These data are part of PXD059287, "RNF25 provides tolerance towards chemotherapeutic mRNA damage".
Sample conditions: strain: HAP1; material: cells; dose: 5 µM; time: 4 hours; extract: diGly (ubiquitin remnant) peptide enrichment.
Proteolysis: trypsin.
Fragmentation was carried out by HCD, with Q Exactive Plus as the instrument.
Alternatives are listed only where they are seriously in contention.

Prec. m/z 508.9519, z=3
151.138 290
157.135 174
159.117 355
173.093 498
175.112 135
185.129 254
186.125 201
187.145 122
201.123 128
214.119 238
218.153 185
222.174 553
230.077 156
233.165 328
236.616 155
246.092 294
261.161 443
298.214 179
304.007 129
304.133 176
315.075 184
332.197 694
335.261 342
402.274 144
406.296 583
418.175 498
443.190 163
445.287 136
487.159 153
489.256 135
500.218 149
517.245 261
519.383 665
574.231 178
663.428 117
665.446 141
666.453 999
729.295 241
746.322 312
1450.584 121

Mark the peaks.
151.138: y(1)+ +K(+4), 222.174: y(2)+ +A, 335.261: y(3)+ +I, 406.296: y(4)+ +A, 519.383: y(5)+ +L, 666.453: y(6)+ +F, 173.093: b(2)+ +TA, 304.133: b(3)+ +M, 418.175: b(4)+ +N, 517.245: b(5)+ +V, 746.322: b(7)+ +ND, 500.218: b(5)-NH3+, 729.295: b(7)-NH3+, 157.135: LA-CO internal, 185.129: LA internal, 186.125: NV-CO internal, 214.119: NV internal, 230.077: ND internal, 233.165: LF-CO internal, 246.092: MN internal, 261.161: LF internal, 298.214: LAI internal, 332.197: FLA internal, 443.190: NVND internal

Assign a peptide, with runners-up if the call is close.
TAMNVNDLFLAIAK(+4) - 0.99